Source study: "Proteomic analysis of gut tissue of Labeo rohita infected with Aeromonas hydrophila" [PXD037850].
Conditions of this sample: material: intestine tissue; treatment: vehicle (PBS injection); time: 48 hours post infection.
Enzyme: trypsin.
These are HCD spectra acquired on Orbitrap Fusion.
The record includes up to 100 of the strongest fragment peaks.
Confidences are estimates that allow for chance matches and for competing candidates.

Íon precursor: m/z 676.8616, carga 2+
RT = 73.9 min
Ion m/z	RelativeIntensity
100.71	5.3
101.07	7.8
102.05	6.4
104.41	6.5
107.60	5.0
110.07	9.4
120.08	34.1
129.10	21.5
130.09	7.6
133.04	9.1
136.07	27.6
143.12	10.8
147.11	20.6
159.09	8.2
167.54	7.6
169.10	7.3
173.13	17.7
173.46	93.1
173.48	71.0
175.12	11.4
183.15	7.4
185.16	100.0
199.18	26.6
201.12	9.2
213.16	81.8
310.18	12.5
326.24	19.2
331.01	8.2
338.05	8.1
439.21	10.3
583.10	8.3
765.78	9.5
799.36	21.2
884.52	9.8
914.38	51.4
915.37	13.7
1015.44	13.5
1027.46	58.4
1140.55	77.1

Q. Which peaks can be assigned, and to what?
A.
mz,ion
102.05,imm. E
129.10,y1-H2O
130.09,y1-NH3
133.04,imm. C(cam)
136.07,imm. Y
147.11,y1
173.13,internal-SL-CO
185.16,a2
201.12,internal-SL
213.16,b2
326.24,b3
439.21,y3
799.36,y6
914.38,y7
1027.46,y8
1140.55,y9

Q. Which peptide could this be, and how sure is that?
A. IVLLDC[+57.0215]SLEYK (prob. 99%)

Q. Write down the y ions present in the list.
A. y1, y3, y6, y7, y8 and y9.